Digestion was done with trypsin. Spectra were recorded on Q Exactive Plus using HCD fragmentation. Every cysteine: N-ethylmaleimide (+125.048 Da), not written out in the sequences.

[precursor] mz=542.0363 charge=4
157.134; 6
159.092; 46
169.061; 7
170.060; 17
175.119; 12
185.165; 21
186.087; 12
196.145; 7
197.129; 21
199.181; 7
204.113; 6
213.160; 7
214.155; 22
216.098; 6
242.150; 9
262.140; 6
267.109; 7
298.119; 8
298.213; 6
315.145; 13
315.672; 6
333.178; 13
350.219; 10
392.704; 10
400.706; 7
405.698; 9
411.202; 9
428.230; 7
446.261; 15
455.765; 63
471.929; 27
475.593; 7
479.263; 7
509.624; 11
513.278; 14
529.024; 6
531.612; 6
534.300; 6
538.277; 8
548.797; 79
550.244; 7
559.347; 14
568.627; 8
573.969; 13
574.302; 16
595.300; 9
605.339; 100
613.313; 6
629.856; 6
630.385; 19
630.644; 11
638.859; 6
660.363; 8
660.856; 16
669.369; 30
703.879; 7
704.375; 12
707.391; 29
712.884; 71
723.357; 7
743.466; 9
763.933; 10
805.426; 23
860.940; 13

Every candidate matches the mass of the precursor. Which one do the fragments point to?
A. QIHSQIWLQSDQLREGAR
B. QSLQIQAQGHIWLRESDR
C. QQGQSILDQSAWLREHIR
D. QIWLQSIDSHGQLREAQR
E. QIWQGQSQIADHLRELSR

E, sequence QIWQGQSQIADHLRELSR. Count of matched b and y ions: 3 for A, 2 for B, 1 for C, 5 for D and 12 for E.

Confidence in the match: confident
Identified fragments: 159.092 immonium W, 175.119 y1, 186.087 internal-QG, 214.155 a2, 216.098 internal-QS, 242.150 b2, 315.145 internal-WQ, 411.202 b3-NH3, 428.230 b3, 455.765 y7++, 475.593 y12+++, 513.278 y8++, 538.277 b4-H2O, 548.797 y9++, 595.300 b5-H2O, 605.339 y10++, 613.313 b5, 660.363 y11-H2O++, 660.856 y11-NH3++, 669.369 y11++, 703.879 y12-H2O++, 704.375 y12-NH3++, 712.884 y12++, 723.357 b6-H2O, 805.426 y14++, 860.940 y15-NH3++